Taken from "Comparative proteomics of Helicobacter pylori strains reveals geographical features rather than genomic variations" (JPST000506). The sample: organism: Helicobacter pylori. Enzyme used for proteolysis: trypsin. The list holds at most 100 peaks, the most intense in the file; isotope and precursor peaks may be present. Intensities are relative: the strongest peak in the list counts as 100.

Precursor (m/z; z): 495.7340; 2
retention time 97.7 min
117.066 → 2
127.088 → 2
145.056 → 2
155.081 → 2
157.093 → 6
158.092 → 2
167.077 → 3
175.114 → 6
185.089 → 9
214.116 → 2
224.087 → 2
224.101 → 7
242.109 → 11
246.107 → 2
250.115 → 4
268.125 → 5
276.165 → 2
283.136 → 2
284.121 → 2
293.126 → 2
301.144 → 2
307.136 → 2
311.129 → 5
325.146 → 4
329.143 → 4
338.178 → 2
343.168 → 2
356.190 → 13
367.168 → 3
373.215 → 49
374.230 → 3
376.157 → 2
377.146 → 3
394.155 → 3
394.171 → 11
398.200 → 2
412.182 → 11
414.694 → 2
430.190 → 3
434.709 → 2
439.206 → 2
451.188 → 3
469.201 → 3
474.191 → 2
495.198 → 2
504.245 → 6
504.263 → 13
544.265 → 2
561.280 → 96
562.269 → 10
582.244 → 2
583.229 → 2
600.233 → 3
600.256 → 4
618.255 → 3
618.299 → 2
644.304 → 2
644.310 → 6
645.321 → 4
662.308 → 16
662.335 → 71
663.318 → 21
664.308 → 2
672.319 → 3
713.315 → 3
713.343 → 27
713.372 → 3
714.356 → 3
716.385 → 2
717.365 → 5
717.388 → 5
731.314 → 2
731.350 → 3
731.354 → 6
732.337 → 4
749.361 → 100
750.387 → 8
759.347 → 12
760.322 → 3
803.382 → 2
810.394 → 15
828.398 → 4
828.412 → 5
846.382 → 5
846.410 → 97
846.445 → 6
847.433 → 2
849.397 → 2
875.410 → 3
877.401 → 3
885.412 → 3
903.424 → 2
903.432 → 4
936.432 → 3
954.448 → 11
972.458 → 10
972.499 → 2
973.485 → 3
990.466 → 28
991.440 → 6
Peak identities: 749.361 [y7] | 846.410 [y8] | 561.280 [y5] | 662.335 [y6] | 373.215 [y3] | 990.466 [prec] | 356.190 [y3-NH3] | 504.263 [y4] | 412.182 [b5-H2O] | 242.109 [b3] | 185.089 [internal PS] | 224.101 [b3-H2O] | 644.310 [y6-H2O] | 311.129 [b4-H2O] | 903.432 [y9] | 329.143 [b4] | 732.337 [y7-NH3] | 828.398 [y8-H2O] | 430.190 [b5] | 469.201 [b6-H2O] | 377.146 [internal STGM] | 600.233 [b7-H2O] | 731.350 [y7-H2O] | 618.255 [b7] | 885.412 [y9-H2O] | 246.107 [internal STG] | 155.081 [internal GP] | 117.066 [a2] | 544.265 [y5-NH3] | 158.092 [y1-NH3] | 214.116 [a3] | 276.165 [y2]
Proposed peptide: SGPSTGMPTR 0.99
Mass error: -6.6 ppm
Intensity explained: 64%
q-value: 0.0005